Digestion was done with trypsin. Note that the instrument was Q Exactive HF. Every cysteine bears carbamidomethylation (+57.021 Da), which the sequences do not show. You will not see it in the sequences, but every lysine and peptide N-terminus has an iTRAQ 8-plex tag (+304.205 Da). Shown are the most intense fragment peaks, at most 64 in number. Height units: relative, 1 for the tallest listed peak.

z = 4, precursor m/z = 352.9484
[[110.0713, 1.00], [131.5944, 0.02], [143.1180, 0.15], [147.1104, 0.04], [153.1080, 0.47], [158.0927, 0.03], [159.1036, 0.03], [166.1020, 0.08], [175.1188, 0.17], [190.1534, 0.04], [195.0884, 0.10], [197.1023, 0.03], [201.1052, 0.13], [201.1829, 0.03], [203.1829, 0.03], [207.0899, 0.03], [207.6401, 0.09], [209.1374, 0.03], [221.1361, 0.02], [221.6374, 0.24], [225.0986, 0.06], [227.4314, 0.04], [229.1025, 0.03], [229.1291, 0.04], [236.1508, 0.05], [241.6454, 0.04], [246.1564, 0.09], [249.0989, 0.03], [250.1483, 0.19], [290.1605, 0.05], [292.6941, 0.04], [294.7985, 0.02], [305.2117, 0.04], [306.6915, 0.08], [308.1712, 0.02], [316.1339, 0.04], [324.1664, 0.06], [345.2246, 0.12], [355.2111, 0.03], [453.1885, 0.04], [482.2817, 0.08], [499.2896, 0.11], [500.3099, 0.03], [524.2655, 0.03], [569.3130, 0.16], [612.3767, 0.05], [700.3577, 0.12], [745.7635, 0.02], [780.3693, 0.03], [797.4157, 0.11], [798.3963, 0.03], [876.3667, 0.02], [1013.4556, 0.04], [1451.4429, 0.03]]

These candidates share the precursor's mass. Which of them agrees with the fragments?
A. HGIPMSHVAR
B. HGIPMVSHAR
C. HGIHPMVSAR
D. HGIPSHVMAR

Choice A, HGIPMSHVAR. A count of matched b and y ions gives 13 for A, 10 for B, 8 for C and 9 for D.

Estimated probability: 99%
Peak identities:
y1 +R 175.1188
y2 +A 246.1564
y3 +V 345.2246
y4 +H 482.2817
y4^2 241.6454
y5 +S 569.3130
y6 +M 700.3577
y7 +P 797.4157
b1^2 +H 221.6374
b2 +G 499.2896
b2^2 250.1483
b3 +I 612.3767
b3^2 306.6915
y1-NH3 158.0927
y2-NH3 229.1291
y7-NH3 780.3693
SH-CO internal 197.1023
PM-CO internal 201.1052
SH internal 225.0986
PM internal 229.1025
HVA internal 308.1712
PMS internal 316.1339
SHV internal 324.1664
PMSH internal 453.1885
immonium H 110.0713
cleaved tag 305.2117